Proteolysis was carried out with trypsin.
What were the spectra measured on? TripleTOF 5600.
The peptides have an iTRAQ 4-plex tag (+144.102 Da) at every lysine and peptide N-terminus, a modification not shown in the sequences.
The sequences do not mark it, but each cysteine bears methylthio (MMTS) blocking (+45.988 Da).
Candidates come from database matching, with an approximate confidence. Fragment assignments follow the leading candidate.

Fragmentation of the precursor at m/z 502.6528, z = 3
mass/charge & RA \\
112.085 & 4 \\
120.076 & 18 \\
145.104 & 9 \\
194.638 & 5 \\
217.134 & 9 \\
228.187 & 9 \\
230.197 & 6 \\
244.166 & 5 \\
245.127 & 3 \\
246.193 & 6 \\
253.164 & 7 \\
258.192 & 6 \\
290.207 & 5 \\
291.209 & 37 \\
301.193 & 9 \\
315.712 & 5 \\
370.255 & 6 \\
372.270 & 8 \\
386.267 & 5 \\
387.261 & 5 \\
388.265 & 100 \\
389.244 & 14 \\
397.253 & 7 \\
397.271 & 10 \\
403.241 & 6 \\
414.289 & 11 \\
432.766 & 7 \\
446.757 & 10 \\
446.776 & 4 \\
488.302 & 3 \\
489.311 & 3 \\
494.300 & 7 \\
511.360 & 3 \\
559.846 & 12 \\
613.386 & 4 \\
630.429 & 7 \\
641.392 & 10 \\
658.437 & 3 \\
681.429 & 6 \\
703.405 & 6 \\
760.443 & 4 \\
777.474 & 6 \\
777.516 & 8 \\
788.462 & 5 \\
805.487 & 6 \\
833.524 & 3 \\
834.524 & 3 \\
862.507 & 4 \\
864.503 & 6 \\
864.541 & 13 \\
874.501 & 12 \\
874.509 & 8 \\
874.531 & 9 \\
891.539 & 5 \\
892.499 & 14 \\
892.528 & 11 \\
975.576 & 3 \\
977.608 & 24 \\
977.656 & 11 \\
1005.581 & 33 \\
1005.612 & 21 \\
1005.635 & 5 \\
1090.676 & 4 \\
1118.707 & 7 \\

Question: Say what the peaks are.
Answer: y(1)+ +K at 291.209; y(2)+ +P at 388.265; y(2)++ at 194.638; b(1)+ +L at 258.192; b(2)+ +R at 414.289; b(5)+ +PFF at 805.487; b(5)++ at 403.241; b(6)+ +S at 892.528; b(6)++ at 446.757; b(7)+ +L at 1005.612; b(8)++ +I at 559.846; y(2)-H2O+ at 370.255; y(7)-H2O+ at 977.608; b(2)-NH3+ at 397.271; b(4)-NH3+ at 641.392; b(5)-NH3+ at 788.462; b(6)-H2O+ at 874.509; b(7)-H2O++ at 494.300; a(1)+ at 230.197; int PF-CO at 217.134; int PF at 245.127

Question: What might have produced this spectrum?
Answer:
- LRPFFSLIPK 0.99